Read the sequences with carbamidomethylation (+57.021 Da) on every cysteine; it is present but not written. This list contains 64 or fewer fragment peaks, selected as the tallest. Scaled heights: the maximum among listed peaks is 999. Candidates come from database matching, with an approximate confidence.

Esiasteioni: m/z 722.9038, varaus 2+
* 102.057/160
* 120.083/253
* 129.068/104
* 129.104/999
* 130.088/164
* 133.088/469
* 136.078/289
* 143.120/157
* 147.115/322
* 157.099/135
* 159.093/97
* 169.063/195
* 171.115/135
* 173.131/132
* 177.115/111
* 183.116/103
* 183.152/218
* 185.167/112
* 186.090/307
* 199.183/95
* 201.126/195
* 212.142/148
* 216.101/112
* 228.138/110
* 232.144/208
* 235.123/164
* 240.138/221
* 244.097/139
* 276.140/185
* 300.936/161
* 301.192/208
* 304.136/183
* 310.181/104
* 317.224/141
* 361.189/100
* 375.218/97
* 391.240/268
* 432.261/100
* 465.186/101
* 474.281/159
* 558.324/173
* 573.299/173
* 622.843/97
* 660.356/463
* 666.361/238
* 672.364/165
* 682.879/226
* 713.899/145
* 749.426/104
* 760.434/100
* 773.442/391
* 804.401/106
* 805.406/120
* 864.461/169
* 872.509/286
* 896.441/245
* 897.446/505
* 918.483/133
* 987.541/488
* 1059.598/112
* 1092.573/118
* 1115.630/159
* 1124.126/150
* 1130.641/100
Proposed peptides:
#1 LSEKDVIWLEGR (confidence 0.99)
Modifications: none; Elemental formula: C65H105N17O20; Monoisotopic mass: 1443.7722 Da; Share of listed intensity explained: 31%; Cleavages seen: 10 of 11; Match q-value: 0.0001; Source protein: Corrinoid adenosyltransferase (pduO, A0A1D2KHX5); Position in protein: 84-95; Taxon: Brochothrix thermosphacta; Precursor neutral mass: 1443.793 Da; Residues the ladder does not order: G11-R12
Identified fragments: 232.144 is y2; 361.189 is y3; 474.281 is y4; 660.356 is y5; 773.442 is y6; 872.509 is y7; 987.541 is y8; 1115.630 is y9; 558.324 is y9 2+; 622.843 is y10 2+; 666.361 is y11 2+; 201.126 is b2; 573.299 is b5; 672.364 is b6; 183.116 is b2-H2O; 173.131 is a2; 713.899 is precursor-H2O 2+; 102.057 is immonium E; 159.093 is immonium W
Probable second peptide in the scan: GVM[+15.9949]KPIPTLYRPLQSVDIDTKEPFK, charge 4, m/z 722.91; its peaks: 147.115 is y1; 157.099 is b2; 304.136 is b3; 391.240 is y3; 749.426 is y6; 864.461 is y7; 1092.573 is y9

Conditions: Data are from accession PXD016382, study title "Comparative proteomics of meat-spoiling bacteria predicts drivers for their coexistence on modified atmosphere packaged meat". Experimental condition: material: bacterial cells; medium: meat simulation medium; time: exponential growth phase. Proteins were cut into peptides with trypsin. Data were collected with HCD fragmentation on Q Exactive HF-X.